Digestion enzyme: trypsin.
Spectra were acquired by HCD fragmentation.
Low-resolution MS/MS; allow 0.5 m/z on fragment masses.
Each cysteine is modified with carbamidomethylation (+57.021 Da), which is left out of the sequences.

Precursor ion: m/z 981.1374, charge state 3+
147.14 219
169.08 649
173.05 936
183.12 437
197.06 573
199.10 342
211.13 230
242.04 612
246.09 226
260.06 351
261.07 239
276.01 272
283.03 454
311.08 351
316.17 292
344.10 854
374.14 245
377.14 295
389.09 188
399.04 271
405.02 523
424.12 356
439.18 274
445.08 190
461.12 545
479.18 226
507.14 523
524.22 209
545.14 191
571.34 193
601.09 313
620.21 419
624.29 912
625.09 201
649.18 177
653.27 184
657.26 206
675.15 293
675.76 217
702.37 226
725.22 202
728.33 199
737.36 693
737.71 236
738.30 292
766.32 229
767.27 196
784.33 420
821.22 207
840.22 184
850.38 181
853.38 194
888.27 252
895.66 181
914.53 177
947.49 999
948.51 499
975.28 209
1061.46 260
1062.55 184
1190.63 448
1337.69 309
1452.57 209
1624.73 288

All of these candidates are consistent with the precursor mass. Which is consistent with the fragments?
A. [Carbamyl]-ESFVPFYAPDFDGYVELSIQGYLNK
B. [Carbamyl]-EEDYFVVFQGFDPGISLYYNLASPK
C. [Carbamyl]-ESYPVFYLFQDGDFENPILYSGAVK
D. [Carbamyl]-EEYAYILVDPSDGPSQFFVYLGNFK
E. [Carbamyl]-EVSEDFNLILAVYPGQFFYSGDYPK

C
b and y ion matches: 5 for A, 2 for B, 16 for C, 5 for D and 2 for E.

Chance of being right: 85%
Peak assignments: [(147.14, "y1"), (173.05, "b1"), (242.04, "b2-H2O"), (246.09, "y2"), (260.06, "b2"), (374.14, "y4"), (461.12, "y5"), (624.29, "y6"), (737.36, "y7"), (766.32, "b6"), (850.38, "y8"), (947.49, "y9"), (948.51, "y9 M+1"), (975.28, "parent-H2O+++"), (1061.46, "y10"), (1062.55, "y10 M+1"), (1190.63, "y11"), (1337.69, "y12"), (1452.57, "y13"), (1624.73, "y15")]